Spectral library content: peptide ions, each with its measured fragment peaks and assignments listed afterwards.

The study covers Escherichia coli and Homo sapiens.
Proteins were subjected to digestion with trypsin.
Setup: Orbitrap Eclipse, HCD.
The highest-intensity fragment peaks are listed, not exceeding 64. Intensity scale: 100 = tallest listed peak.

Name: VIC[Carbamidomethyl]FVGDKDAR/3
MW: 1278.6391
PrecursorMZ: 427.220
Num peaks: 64
101.071 7
102.055 8
110.071 38
120.081 100 Imm-F
129.102 44
130.086 12
133.043 9 Imm-C(cam)
136.076 32
140.107 14
147.113 19
157.134 24
158.093 11 y1-NH3
173.129 13
175.119 77 y1
177.102 10
181.546 8
185.092 7
185.165 40 a2
187.108 19
187.144 11
197.129 7
201.123 8
205.097 8
213.160 7 b2
221.129 31
223.156 12
233.165 11
244.166 8
246.156 50 y2
251.151 9
260.197 8
274.122 8
274.188 63
280.112 43
308.107 21
314.135 8
338.183 19
347.220 8
411.247 11
419.205 32
421.188 9 IC[Carbamidomethyl]F internal
435.236 48
489.278 15 y4
515.768 14
524.332 7
534.252 18 y9^2
549.246 17
550.256 8
593.271 12
595.320 15
601.386 11
602.389 17
611.363 16
628.306 9
637.357 9
638.359 17
661.327 38 y6
668.308 21
705.336 14
715.472 19
757.347 16
760.395 35 y7
904.416 12
907.463 13 y8
Posterior probability: 99%

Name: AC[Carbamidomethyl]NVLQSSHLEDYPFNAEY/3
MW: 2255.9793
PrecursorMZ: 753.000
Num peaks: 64
120.081 12 Imm-F
136.076 88 Imm-Y
158.092 8 NA-CO internal
165.055 37
173.092 13 AE-CO internal
182.081 82 y1
186.087 18 NA internal
186.124 12 NV-CO internal
201.087 31 AE internal
204.080 14 a2
214.119 8 NV internal
215.049 18
217.134 32 PF-CO internal
232.075 60 b2
245.129 26 PF internal
247.108 36
262.119 8 FN internal
275.081 8 C[Carbamidomethyl]N internal
293.113 100 y2-H2O
298.104 8
311.124 12 y2
314.150 8
315.130 16 NAE internal
331.177 11
346.118 42 b3
359.172 83 PFN internal
374.150 8 C[Carbamidomethyl]NV internal
417.192 23 a4
430.209 31 PFNA internal
445.187 42 b4
513.250 7
514.231 11
541.244 8 b5-NH3
542.226 13
558.271 12 b5
559.253 12 PFNAE internal
669.290 22
677.807 51 b12^2
686.328 8 b6
726.334 7
740.326 8 y6
745.340 24
750.830 9 b13-NH3^2
759.339 30 b13^2
797.344 14
807.865 14 b14^2
832.348 13
858.407 9
881.399 9 b15^2
910.427 23
960.406 11
973.939 11 b17^2
997.452 8 b9
1009.500 7
1045.497 7
1073.490 22
1110.536 10 b10
1123.537 17
1239.579 11 b11
1286.600 20
1354.605 54 b12
1489.676 9 a13
1500.649 8 b13-NH3
1517.668 68 b13
Posterior probability: 99%